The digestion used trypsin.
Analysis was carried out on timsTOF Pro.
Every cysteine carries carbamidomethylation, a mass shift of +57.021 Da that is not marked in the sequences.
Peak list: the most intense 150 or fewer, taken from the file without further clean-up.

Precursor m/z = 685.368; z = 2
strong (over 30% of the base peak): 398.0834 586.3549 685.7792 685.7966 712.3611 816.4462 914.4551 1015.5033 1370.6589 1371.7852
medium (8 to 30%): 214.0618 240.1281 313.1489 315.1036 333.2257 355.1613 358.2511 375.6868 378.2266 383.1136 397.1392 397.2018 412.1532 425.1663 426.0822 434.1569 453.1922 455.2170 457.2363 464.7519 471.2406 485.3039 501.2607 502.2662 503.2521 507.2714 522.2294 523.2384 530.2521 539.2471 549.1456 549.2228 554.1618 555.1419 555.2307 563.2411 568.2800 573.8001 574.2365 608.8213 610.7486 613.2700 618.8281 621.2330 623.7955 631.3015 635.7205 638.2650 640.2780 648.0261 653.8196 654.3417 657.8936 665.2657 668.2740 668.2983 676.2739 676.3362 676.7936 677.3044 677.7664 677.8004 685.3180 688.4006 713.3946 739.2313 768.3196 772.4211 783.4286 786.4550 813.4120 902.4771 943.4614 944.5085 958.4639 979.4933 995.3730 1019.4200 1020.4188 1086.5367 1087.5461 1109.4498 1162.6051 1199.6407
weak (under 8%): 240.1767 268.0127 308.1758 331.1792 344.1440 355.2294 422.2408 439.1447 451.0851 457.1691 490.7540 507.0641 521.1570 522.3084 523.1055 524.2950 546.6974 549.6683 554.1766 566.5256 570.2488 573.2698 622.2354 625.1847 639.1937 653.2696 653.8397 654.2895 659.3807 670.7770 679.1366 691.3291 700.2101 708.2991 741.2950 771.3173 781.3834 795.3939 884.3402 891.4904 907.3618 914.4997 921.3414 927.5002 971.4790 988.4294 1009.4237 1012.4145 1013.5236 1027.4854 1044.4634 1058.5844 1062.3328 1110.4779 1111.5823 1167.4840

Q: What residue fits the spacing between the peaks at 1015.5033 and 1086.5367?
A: Observed difference: 71.0334. Matching residue: alanine (A). Residue mass: 71.0371.

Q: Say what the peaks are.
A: 501.2607: y4, 712.3611: y6, 813.4120: y7, 914.4551: y8, 1015.5033: y9, 1086.5367: y10, 1199.6407: y11, 355.2294: b4, 795.3939: y7-H2O

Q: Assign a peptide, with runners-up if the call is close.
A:
1. VALATTTPNPEQK: 99%